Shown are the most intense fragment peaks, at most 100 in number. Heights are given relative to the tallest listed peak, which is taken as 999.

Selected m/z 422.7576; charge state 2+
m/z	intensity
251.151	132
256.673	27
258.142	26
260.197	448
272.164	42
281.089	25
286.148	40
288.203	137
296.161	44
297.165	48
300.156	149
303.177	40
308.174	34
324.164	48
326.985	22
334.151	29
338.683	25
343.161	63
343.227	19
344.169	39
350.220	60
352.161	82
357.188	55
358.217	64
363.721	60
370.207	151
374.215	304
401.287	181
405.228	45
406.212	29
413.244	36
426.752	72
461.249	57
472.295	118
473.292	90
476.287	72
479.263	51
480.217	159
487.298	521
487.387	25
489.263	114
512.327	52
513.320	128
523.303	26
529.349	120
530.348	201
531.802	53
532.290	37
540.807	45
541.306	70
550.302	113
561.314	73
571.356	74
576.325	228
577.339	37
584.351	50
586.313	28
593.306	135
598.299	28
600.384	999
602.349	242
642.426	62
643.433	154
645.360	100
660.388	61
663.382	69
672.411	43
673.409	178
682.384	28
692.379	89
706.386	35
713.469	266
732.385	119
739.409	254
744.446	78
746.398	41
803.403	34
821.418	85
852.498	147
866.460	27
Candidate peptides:
  MLLLAQR - confident
Modified residues: none
Formula: C37H69N11O9S
Monoisotopic mass: 843.5000 Da
Mass error: +0.7 ppm
Cleavages seen: 5 of 6
Source protein: Poly(A) polymerase I (pcnB, Q1D9A9)
Organism: Myxococcus xanthus
Observed mass: 843.501 Da
Order not shown by the fragments: Q6-R7
Ion assignments: [(303.177, "y2"), (374.215, "y3"), (487.298, "y4"), (600.384, "y5"), (713.469, "y6"), (358.217, "b3"), (286.148, "y2-NH3"), (357.188, "y3-NH3")]
Probably co-isolated: IAEVLHINDLK/3 at m/z 422.24, with y2 260.197, y5 602.349, b6 663.382, y6 739.409, y7 852.498

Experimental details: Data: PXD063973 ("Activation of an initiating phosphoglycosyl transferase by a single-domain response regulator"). This one is from Myxococcus xanthus DK 1622. Proteolysis was carried out with trypsin. The mass spectrometer used was Orbitrap Exploris 480, with HCD as the fragmentation method.